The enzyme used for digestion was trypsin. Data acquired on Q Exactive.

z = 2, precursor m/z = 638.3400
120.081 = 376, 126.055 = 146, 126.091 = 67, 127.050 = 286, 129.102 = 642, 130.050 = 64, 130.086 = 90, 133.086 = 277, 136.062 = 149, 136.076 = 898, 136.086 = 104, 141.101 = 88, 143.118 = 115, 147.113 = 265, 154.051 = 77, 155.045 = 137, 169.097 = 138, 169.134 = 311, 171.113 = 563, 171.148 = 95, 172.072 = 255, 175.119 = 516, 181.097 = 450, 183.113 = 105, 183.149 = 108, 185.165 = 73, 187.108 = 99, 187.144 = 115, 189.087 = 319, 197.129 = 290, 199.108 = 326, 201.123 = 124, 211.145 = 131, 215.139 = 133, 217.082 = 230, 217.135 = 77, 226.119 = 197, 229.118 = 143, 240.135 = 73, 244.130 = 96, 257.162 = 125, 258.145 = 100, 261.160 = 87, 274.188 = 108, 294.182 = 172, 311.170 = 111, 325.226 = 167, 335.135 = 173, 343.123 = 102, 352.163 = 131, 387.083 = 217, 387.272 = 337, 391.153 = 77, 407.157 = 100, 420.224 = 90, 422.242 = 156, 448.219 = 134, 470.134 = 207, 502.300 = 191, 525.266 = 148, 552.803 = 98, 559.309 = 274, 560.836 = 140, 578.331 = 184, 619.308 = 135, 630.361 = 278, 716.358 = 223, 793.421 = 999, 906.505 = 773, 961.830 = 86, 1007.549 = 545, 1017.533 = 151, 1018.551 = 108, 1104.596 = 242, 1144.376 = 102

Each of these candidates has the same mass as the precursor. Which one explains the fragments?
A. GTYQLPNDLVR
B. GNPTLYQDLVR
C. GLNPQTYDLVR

Select B (GNPTLYQDLVR). Ion matches (b and y): 5 for A, 11 for B and 5 for C.

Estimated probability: 99%
Peak annotations: immonium Y (136.076) | b2-NH3 (155.045) | b2 (172.072) | y1 (175.119) | y2-NH3 (257.162) | y2 (274.188) | b4-H2O (352.163) | y3 (387.272) | int YQD (407.157) | y4 (502.300) | y9++ (552.803) | y5 (630.361) | y6 (793.421) | y7 (906.505) | y8 (1007.549) | y9 (1104.596)